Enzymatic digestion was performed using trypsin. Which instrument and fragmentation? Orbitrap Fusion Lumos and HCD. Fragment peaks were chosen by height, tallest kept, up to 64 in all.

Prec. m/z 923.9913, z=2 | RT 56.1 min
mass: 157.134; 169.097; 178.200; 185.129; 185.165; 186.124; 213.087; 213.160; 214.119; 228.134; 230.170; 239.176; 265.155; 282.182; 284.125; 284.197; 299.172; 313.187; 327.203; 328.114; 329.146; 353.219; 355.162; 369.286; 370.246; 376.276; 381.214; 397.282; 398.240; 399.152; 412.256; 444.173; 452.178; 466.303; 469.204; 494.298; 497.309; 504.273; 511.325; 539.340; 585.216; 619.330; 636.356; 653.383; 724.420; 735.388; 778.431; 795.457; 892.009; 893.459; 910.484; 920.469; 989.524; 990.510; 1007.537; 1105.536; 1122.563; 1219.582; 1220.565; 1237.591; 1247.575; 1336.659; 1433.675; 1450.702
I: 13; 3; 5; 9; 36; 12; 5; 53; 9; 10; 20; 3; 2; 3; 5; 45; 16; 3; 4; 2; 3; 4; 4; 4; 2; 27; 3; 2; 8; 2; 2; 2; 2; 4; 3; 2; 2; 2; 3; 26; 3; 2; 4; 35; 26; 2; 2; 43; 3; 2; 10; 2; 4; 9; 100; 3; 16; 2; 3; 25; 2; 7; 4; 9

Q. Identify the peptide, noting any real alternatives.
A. VIAINVDDPDAANYK(tmt)
Conf.: 0.99

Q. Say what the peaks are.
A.
1007.537: y7
213.160: b2
284.197: b3
795.457: y5
185.165: a2
653.383: y3
376.276: y1
724.420: y4
539.340: y2
1237.591: y9
230.170: cleaved tag
299.172: internal-AIN
1122.563: y8
157.134: internal-IA-CO
186.124: internal-NV-CO
910.484: y6
228.134: internal-IN
185.129: internal-IA
214.119: internal-NV
990.510: y7-NH3
1450.702: y11
398.240: internal-AINV
1336.659: y10
284.125: internal-PDA
213.087: internal-DP
1433.675: y11-NH3
327.203: internal-INV
636.356: y3-NH3
989.524: y7-H2O
369.286: a4
355.162: internal-PDAA
1220.565: y9-NH3
511.325: b5
469.204: internal-PDAAN
329.146: internal-NVD
893.459: y6-NH3
444.173: internal-NVDD
397.282: b4
494.298: b5-NH3
328.114: internal-DDP
1219.582: y9-H2O
778.431: y5-NH3
412.256: internal-IAIN
399.152: internal-DPDA
920.469: b9-NH3
504.273: y7++

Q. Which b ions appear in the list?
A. b2, b3, b4 and b5.

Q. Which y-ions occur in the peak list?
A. y1, y2, y3, y4, y5, y6, y7, y8, y9, y10 and y11.

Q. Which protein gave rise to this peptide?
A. Inorganic pyrophosphatase (Ppa1, Q9D819), residues 156 to 170.

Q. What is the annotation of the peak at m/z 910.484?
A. It is y6 at m/z 910.484: the last 6 residues (DAANYK), charge 1+.